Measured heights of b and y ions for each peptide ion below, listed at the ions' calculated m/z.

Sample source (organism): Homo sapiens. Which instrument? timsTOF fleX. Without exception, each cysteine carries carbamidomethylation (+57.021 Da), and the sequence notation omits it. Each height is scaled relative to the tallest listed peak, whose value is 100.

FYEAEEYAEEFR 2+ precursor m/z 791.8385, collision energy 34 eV
311.139=59% b2;
322.187=100% y2;
440.182=81% b3;
451.230=48% y3;
511.219=56% b4;
580.273=24% y4;
640.261=48% b5;
651.310=10% y5;
769.304=77% b6;
814.373=59% y6;
932.367=50% b7;
943.416=67% y7;
1003.404=99% b8;
1072.458=10% y8;
1143.495=70% y9;
1261.490=54% b10;
1272.538=75% y10

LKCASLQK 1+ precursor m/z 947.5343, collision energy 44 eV
475.287=100% y4;
546.325=23% y5;
560.286=11% b5;
673.370=65% b6;
706.355=58% y6;
801.429=71% b7;
834.450=35% y7

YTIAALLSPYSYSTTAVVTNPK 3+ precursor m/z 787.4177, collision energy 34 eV
358.208=28% y3;
449.239=36% b4;
459.256=16% y4;
520.277=37% b5;
558.325=50% y5;
590.814=38% y11++;
633.361=34% b6;
657.393=79% y6;
728.430=43% y7;
746.445=20% b7;
764.388=75% y14++;
807.904=41% y15++;
829.478=15% y8;
833.477=100% b8;
864.446=70% y16++;
920.988=38% y17++;
930.525=50% y9;
930.529=33% b9;
1017.557=45% y10

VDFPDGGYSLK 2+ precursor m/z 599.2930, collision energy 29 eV
362.171=31% b3;
459.224=34% b4;
567.314=32% y5;
624.335=56% y6;
688.294=27% b7;
739.362=50% y7;
836.415=100% y8;
851.357=27% b8;
983.483=27% y9;
1098.510=21% y10

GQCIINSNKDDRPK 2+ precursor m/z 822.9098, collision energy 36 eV
244.166=27% y2;
346.118=58% b3;
400.267=84% y3;
459.202=40% b4;
515.294=100% y4;
572.286=48% b5;
630.321=73% y5;
686.329=31% b6;
758.416=31% y6;
773.361=11% b7;
872.458=44% y7;
887.404=3% b8;
959.490=30% y8;
1015.499=15% b9;
1073.533=54% y9;
1130.526=38% b10;
1186.617=31% y10;
1245.553=34% b11;
1299.702=16% y11;
1401.654=8% b12;
1459.732=8% y12

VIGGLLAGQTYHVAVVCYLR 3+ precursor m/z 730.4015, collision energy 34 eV
270.181=35% b3;
327.203=25% b4;
440.287=23% b5;
553.371=31% b6;
558.803=33% y9++;
605.833=48% b12++;
611.297=29% y4;
624.408=57% b7;
640.334=33% y10++;
681.429=20% b8;
690.858=23% y11++;
690.885=39% b14++;
710.365=18% y5;
754.888=28% y12++;
783.398=62% y13++;
809.434=22% y6;
818.917=72% y14++;
875.459=35% y15++;
880.471=34% y7;
932.001=37% y16++;
960.512=20% y17++;
979.539=31% y8;
989.022=100% y18++;
1045.564=28% y19++;
1116.598=10% y9;
1279.662=23% y10;
1380.709=6% y11

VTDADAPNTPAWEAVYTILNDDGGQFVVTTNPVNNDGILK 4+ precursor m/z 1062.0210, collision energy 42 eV
485.272=56% y9++;
502.214=52% b5;
542.293=60% y10++;
573.251=86% b6;
659.372=64% y6;
670.304=27% b7;
773.415=80% y7;
784.347=100% b8;
815.944=73% y15++;
872.484=31% y8;
885.395=65% b9;
969.536=91% y9;
982.448=98% b10;
1052.021=60% y20++;
1053.485=19% b11;
1083.579=52% y10;
1109.043=52% y21++;
1165.585=62% y22++;
1184.627=48% y11;
1222.127=53% y23++;
1239.564=20% b12;
1272.651=52% y24++;
1285.675=11% y12;
1354.182=19% y25++;
1368.607=42% b13;
1384.743=40% y13;
1483.812=29% y14

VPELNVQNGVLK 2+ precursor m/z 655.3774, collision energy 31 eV
326.171=39% b3;
439.255=47% b4;
530.330=44% y5;
553.298=49% b5;
652.366=26% b6;
658.388=29% y6;
757.457=66% y7;
780.425=15% b7;
871.500=100% y8;
951.489=42% b9;
984.584=33% y9;
1050.558=17% b10;
1113.626=7% y10;
1163.642=37% b11;
1210.679=25% y11